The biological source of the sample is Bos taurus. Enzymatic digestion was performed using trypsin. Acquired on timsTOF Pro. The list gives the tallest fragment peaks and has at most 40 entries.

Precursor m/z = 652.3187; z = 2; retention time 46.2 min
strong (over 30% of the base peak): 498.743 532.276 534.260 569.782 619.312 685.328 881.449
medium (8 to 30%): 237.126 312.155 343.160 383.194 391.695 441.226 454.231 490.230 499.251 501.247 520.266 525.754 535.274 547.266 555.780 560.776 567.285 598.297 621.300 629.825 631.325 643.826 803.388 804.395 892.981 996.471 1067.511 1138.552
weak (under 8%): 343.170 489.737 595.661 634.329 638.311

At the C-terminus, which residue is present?
F (phenylalanine).

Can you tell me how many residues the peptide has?
It has 12 residues.

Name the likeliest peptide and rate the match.
WKDAPSPVDAAF - 0.99

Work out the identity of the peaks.
237.126  y2
312.155  internal PVD
343.170  b6(2+)
383.194  internal PVDA
391.695  b7(2+)
441.226  b8(2+)
454.231  internal PVDAA
489.737  b9-H2O(2+)
490.230  b9-NH3(2+)
498.743  b9(2+)
501.247  b4
525.754  b10-NH3(2+)
534.260  b10(2+)
560.776  b11-H2O(2+)
569.782  b11(2+)
598.297  b5
619.312  y6
685.328  b6
803.388  y8
804.395  y8 iso1
881.449  b8
996.471  b9
1067.511  b10
1138.552  b11

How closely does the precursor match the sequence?
By calculation the m/z is 652.3195, which means an error of -1.2 ppm.

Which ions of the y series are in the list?
y2, y6 and y8.